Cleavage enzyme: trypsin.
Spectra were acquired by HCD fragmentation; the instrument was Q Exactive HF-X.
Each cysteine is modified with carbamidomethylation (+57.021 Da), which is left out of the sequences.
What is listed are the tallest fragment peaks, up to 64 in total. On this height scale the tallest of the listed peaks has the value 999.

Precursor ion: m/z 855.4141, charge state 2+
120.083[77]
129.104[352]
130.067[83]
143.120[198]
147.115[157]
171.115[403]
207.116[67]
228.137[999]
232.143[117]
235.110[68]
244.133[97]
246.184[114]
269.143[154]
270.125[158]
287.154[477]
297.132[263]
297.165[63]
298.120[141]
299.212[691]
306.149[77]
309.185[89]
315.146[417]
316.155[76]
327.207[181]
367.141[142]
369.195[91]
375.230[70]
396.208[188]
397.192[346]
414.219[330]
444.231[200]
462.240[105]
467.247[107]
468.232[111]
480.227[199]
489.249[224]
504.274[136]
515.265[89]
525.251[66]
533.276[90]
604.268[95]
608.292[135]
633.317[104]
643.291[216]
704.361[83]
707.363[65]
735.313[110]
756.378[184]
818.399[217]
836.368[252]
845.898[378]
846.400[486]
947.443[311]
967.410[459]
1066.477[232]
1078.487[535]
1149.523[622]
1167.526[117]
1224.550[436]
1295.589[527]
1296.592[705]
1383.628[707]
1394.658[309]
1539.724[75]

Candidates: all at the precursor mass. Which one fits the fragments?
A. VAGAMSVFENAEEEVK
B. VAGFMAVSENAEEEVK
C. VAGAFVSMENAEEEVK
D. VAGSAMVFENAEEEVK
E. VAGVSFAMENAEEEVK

Select E (VAGVSFAMENAEEEVK). Ion matches (b and y): 10 for A, 10 for B, 11 for C, 10 for D and 15 for E.

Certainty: 0.99
Peak annotations: 120.083 is imm F; 129.104 is y1-H2O; 143.120 is a2; 147.115 is y1; 171.115 is b2; 228.137 is b3; 244.133 is internal GVS; 246.184 is y2; 299.212 is a4; 306.149 is internal SFA; 327.207 is b4; 375.230 is y3; 504.274 is y4; 633.317 is y5; 704.361 is y6; 818.399 is y7; 947.443 is y8; 1078.487 is y9; 1149.523 is y10; 1296.592 is y11; 1383.628 is y12; 1539.724 is y14
Another precursor seems to contribute: QWVAGTVMTMDQEGR [z=2] - 232.143 is y2; 414.219 is b3; 489.249 is y4; 735.313 is y6; 836.368 is y7; 967.410 is y8; 1066.477 is y9; 1167.526 is y10; 1224.550 is y11; 1295.589 is y12; 1394.658 is y13